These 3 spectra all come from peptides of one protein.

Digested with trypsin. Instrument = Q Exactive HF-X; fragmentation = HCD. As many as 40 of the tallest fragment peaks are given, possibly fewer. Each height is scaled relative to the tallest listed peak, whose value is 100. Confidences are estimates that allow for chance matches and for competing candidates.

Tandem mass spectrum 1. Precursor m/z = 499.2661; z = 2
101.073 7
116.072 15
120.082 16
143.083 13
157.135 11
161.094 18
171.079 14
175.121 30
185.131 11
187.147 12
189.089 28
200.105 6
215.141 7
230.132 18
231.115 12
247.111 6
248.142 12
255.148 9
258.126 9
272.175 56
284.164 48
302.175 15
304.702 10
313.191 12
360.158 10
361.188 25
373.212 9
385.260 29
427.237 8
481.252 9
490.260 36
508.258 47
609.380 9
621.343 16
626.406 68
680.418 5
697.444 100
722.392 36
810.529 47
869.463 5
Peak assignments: 175.121 y1; 361.188 y3; 508.258 y4; 621.343 y5; 722.392 y6; 869.463 y7; 258.126 b2-H2O; 360.158 b3-NH3; 101.073 a1; 248.142 a2; 490.260 precursor-H2O++; 120.082 F immonium
Best candidate: QFTLFGER (99%)
Likely also present: STLAQLIPR, charge 2, m/z 499.81; its peaks: 189.089 b2; 272.175 y2; 302.175 b3; 373.212 b4; 385.260 y3; 626.406 y5; 697.444 y6; 810.529 y7

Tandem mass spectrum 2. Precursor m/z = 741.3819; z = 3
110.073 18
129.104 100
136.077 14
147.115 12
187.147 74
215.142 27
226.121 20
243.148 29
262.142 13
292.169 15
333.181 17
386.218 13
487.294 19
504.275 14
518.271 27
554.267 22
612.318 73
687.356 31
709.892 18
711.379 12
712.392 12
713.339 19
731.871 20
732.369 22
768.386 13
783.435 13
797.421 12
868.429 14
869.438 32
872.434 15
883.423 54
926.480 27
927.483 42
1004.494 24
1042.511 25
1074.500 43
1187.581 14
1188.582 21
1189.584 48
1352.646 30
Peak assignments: 147.115 y1; 262.142 y2; 333.181 y3; 687.356 y6; 872.434 y8; 1074.500 y10; 1187.581 y11; 883.423 y16++; 1004.494 y18++; 215.142 b2; 797.421 b7; 518.271 b9++; 768.386 b14++; 129.104 y1-H2O; 187.147 a2; 110.073 H immonium
Best candidate: TINKPQDTHISDGQPAWADK (90%)

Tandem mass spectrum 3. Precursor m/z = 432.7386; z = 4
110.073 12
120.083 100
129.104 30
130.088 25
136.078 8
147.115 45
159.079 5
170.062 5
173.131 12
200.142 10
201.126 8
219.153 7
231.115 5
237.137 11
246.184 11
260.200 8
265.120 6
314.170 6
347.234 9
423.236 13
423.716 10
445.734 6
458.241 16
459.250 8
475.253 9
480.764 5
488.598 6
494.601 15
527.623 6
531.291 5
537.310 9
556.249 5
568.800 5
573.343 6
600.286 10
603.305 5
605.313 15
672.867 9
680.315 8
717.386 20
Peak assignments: 147.115 y1; 260.200 y2; 347.234 y3; 480.764 y9++; 537.310 y10++; 672.867 y13++; 494.601 y14+++; 527.623 y15+++; 568.800 b10++; 129.104 y1-H2O; 130.088 y1-NH3; 603.305 b11-H2O++; 219.153 a2; 159.079 int GT; 173.131 int SL-CO; 201.126 int SL; 237.137 int VH; 110.073 H immonium; 120.083 F immonium
Best candidate: FVHGDVIRPDSGTSLK (99%)

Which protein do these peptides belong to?
RsmF rRNA methyltransferase first C-terminal domain-containing protein (KII88_07430, A0AB35G068, Leuconostoc gelidum).

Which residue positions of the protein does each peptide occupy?
TINKPQDTHISDGQPAWADK (251-270), QFTLFGER (355-362), FVHGDVIRPDSGTSLK (422-437).

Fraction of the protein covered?
Covered: 44 of 485 residues = 9%.